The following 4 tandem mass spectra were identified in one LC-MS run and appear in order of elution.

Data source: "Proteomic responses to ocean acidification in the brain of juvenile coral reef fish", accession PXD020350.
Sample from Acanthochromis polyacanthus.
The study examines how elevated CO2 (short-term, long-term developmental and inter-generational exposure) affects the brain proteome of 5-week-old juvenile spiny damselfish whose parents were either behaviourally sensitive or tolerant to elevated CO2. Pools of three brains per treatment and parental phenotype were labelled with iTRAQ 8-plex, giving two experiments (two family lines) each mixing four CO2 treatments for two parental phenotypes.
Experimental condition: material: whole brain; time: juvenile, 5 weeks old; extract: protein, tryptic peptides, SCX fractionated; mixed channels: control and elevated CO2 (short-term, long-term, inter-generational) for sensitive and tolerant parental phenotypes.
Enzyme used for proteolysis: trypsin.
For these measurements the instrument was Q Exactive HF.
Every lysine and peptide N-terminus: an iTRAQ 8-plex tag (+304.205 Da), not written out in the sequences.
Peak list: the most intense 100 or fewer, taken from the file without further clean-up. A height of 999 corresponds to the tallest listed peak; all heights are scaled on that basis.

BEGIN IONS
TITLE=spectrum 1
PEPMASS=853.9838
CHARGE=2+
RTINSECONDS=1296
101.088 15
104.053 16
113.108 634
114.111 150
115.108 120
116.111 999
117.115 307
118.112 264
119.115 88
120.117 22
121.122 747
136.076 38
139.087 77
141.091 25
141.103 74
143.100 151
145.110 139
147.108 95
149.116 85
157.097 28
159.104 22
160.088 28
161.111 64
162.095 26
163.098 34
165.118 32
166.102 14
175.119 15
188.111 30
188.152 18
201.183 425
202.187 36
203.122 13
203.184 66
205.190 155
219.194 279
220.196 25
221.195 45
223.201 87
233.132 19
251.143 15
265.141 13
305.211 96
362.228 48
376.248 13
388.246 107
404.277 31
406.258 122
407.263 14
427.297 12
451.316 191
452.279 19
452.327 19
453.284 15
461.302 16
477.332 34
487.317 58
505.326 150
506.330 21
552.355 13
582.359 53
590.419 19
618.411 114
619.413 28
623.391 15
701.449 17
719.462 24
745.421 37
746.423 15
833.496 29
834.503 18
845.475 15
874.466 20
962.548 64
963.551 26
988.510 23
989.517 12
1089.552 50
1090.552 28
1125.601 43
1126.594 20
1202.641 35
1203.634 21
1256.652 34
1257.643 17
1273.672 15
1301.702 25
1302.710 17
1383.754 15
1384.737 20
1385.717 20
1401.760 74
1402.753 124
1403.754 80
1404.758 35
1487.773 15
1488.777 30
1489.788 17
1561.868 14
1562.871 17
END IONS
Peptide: TVITNEYMK [99%]
Peak assignments: 451.316 y1, 582.359 y2, 745.421 y3, 874.466 y4, 988.510 y5, 1089.552 y6, 1202.641 y7, 1301.702 y8, 406.258 b1, 505.326 b2, 618.411 b3, 719.462 b4, 833.496 b5, 962.548 b6, 1125.601 b7, 1256.652 b8, 487.317 b2-H2O, 701.449 b4-H2O, 477.332 a2, 590.419 a3, 845.475 prec-NH3++, 104.053 imm. M, 136.076 imm. Y, 305.211 cleaved tag, 113.108 reporter ion, 114.111 reporter ion, 115.108 reporter ion, 116.111 reporter ion, 117.115 reporter ion, 118.112 reporter ion, 119.115 reporter ion, 120.117 reporter ion, 121.122 reporter ion, 407.263 b1 isotope, 506.330 b2 isotope, 619.413 b3 isotope, 746.423 y3 isotope, 834.503 b5 isotope, 963.551 b6 isotope, 989.517 y5 isotope, 1090.552 y6 isotope, 1203.634 y7 isotope, 1302.710 y8 isotope

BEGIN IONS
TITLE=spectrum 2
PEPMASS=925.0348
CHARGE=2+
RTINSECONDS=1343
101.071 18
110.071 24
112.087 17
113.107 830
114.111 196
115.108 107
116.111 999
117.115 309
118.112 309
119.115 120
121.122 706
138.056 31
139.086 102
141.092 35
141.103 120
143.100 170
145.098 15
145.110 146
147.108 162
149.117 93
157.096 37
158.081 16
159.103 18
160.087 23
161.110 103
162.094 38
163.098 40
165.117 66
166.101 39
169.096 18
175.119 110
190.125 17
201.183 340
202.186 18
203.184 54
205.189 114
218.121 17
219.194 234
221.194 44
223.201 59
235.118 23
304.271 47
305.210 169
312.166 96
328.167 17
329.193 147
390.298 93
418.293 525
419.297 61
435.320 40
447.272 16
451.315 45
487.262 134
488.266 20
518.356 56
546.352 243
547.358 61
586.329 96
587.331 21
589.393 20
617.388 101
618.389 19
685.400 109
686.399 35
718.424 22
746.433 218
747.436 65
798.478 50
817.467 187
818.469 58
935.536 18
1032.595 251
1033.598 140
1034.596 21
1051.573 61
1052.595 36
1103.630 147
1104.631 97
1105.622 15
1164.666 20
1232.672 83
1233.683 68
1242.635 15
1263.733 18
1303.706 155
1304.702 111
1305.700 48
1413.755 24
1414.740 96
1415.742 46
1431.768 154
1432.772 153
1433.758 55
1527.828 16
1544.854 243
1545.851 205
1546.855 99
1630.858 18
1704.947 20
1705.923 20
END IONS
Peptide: LQAEAPHIVVGTPGR [99%]
Peak assignments: 175.119 y1, 329.193 y3, 487.262 y5, 586.329 y6, 685.400 y7, 798.478 y8, 935.536 y9, 1032.595 y10, 1103.630 y11, 1232.672 y12, 1303.706 y13, 1431.768 y14, 418.293 b1, 546.352 b2, 617.388 b3, 746.433 b4, 817.467 b5, 1051.573 b7, 1164.666 b8, 1263.733 b9, 312.166 y3-NH3, 1413.755 y14-H2O, 1414.740 y14-NH3, 390.298 a1, 518.356 a2, 589.393 a3, 141.103 AP-CO internal, 157.096 VG internal, 169.096 AP internal, 235.118 PH internal, 447.272 PHIV internal, 101.071 imm. Q, 110.071 imm. H, 112.087 imm. R-NH3, 305.210 cleaved tag, 113.107 reporter ion, 114.111 reporter ion, 115.108 reporter ion, 116.111 reporter ion, 117.115 reporter ion, 118.112 reporter ion, 119.115 reporter ion, 121.122 reporter ion, 419.297 b1 isotope, 488.266 y5 isotope, 547.358 b2 isotope, 587.331 y6 isotope, 618.389 b3 isotope, 686.399 y7 isotope, 747.436 b4 isotope, 818.469 b5 isotope, 1033.598 y10 isotope, 1034.596 y10 2nd isotope, 1104.631 y11 isotope, 1233.683 y12 isotope, 1304.702 y13 isotope, 1305.700 y13 2nd isotope, 1415.742 y14-NH3 isotope, 1432.772 y14 isotope

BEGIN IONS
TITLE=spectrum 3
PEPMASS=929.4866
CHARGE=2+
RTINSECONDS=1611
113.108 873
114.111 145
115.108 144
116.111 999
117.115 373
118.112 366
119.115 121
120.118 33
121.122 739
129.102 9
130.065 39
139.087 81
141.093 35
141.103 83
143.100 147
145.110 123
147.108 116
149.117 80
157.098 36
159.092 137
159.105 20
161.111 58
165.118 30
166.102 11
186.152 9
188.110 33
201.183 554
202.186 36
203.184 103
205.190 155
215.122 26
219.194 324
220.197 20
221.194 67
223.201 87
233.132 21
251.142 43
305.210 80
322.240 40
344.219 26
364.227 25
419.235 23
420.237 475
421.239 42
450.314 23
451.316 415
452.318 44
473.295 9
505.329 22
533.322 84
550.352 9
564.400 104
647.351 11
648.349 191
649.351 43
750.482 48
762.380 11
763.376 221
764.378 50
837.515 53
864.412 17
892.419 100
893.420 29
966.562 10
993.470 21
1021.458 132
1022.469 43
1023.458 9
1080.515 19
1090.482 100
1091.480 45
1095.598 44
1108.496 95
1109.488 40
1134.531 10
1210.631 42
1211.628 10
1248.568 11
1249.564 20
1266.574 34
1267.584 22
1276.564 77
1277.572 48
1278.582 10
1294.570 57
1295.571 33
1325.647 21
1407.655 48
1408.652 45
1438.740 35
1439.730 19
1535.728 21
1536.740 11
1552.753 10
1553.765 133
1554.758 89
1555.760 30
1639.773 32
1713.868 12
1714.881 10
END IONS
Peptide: DLDDEESWIK [99%]
Peak assignments: 451.316 y1, 564.400 y2, 750.482 y3, 837.515 y4, 966.562 y5, 1095.598 y6, 1210.631 y7, 1325.647 y8, 1438.740 y9, 420.237 b1, 533.322 b2, 648.349 b3, 763.376 b4, 892.419 b5, 1021.458 b6, 1108.496 b7, 1294.570 b8, 1407.655 b9, 1090.482 b7-H2O, 1276.564 b8-H2O, 505.329 a2, 993.470 a6, 1266.574 a8, 159.092 imm. W, 305.210 cleaved tag, 113.108 reporter ion, 114.111 reporter ion, 115.108 reporter ion, 116.111 reporter ion, 117.115 reporter ion, 118.112 reporter ion, 119.115 reporter ion, 120.118 reporter ion, 121.122 reporter ion, 421.239 b1 isotope, 452.318 y1 isotope, 649.351 b3 isotope, 764.378 b4 isotope, 893.420 b5 isotope, 1022.469 b6 isotope, 1091.480 b7-H2O isotope, 1211.628 y7 isotope, 1267.584 a8 isotope, 1277.572 b8-H2O isotope, 1278.582 b8-H2O 2nd isotope, 1295.571 b8 isotope, 1408.652 b9 isotope

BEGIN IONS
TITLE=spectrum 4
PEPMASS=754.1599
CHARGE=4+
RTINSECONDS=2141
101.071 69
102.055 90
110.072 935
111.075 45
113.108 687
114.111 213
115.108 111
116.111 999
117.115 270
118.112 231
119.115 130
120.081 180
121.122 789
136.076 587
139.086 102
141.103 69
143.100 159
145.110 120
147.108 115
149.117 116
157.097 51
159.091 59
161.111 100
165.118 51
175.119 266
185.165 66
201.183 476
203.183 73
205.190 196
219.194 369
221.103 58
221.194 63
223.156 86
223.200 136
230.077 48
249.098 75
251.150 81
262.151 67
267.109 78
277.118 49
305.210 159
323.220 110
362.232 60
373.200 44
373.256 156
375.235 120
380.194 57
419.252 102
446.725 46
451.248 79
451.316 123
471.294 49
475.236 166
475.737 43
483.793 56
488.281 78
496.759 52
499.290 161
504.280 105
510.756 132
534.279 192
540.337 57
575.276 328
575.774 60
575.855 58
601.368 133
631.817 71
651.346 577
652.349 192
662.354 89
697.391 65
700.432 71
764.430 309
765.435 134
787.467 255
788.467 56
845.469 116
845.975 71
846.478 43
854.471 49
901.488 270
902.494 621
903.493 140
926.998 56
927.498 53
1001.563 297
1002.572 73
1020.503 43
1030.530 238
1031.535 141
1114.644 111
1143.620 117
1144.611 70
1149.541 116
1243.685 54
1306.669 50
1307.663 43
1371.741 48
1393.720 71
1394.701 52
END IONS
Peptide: NDKLAQDNLSYIEHIFEISR [99%]
Peak assignments: 175.119 y1, 262.151 y2, 375.235 y3, 504.280 y4, 651.346 y5, 764.430 y6, 901.488 y7, 451.248 y7++, 1030.530 y8, 1143.620 y9, 1306.669 y10, 1393.720 y11, 419.252 b1, 534.279 b2, 483.793 b3++, 540.337 b4++, 575.855 b5++, 697.391 b7++, 854.471 b10++, 845.469 b10-H2O++, 926.998 b11-H2O++, 223.156 HI-CO internal, 230.077 DN internal, 249.098 EH-H2O internal, 251.150 HI internal, 267.109 EH internal, 277.118 FE internal, 380.194 IEH internal, 101.071 imm. Q, 102.055 imm. E, 110.072 imm. H, 136.076 imm. Y, 305.210 cleaved tag, 113.108 reporter ion, 114.111 reporter ion, 115.108 reporter ion, 116.111 reporter ion, 117.115 reporter ion, 118.112 reporter ion, 119.115 reporter ion, 121.122 reporter ion, 111.075 imm. H isotope, 652.349 y5 isotope, 765.435 y6 isotope, 845.975 b10-H2O++ isotope, 846.478 b10-H2O++ 2nd isotope, 927.498 b11-H2O++ isotope, 1031.535 y8 isotope, 1307.663 y10 isotope
Probable co-eluting peptide: GHYTEGAELVDSVLDVVR, charge 3, m/z 755.07; its peaks: 373.256 y3, 488.281 y4, 499.290 b2, 601.368 y5, 662.354 b3, 700.432 y6, 787.467 y7, 902.494 y8, 1001.563 y9, 1020.503 b7, 1114.644 y10, 1149.541 b8, 1243.685 y11, 1371.741 y13